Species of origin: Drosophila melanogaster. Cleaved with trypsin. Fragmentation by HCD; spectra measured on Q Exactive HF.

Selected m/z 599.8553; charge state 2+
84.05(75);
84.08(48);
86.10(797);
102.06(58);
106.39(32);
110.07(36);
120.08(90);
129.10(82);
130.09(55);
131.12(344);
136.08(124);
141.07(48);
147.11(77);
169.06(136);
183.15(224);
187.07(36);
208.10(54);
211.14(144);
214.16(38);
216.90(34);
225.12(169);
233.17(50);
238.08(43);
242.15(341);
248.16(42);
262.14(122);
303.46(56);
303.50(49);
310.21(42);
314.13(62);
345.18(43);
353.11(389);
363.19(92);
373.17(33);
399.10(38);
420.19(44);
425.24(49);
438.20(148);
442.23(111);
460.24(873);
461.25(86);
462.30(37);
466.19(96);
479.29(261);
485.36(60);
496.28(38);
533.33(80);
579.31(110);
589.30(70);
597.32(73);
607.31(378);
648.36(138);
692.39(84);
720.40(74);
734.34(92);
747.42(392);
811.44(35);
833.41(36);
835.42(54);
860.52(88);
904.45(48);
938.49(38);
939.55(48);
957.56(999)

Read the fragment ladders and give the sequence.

A neutral mass of 1197.696 Da follows from the precursor at m/z 599.8553 with charge 2+.

The y series goes from the C-terminus, and its starting value is water plus a proton (19.018):
y1 147.11: +128.09 = K
y2 248.16: +101.05 = T
y4 462.30: +214.14 = perhaps L/I + T (order unknown)
y5 533.33: +71.03 = A
y6 648.36: +115.03 = D
y7 747.42: +99.06 = V
y8 860.52: +113.10 = L/I
y9 957.56: +97.04 = P
Intact peptide (MH+) less the final y ion: 241.14 = perhaps L/I + Q (order unknown)

Together the steps give [241.14 Da]PLVDA[214.14 Da]TK, with each open stretch written as its mass. L stands for leucine or isoleucine, which have the same mass.

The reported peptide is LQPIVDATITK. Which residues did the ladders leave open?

- LQ: calculated 241.143, observed 241.14
- TI: calculated 214.132, observed 214.14
Total: 1197.697 Da calculated, 1197.696 Da from the precursor.

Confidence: 99%
Identified fragments: 84.05 -> immonium Q-NH3 | 84.08 -> immonium K-NH3 | 86.10 -> immonium L/I | 129.10 -> y1-H2O | 130.09 -> y1-NH3 | 147.11 -> y1 | 183.15 -> int PI-CO | 187.07 -> int DA | 211.14 -> int PI | 214.16 -> a2 | 225.12 -> b2-NH3 | 242.15 -> b2 | 248.16 -> y2 | 310.21 -> int PIV | 425.24 -> int PIVD | 462.30 -> y4 | 479.29 -> y9++ | 496.28 -> int PIVDA | 533.33 -> y5 | 597.32 -> int PIVDAT | 648.36 -> y6 | 720.40 -> b7-NH3 | 747.42 -> y7 | 860.52 -> y8 | 939.55 -> y9-H2O | 957.56 -> y9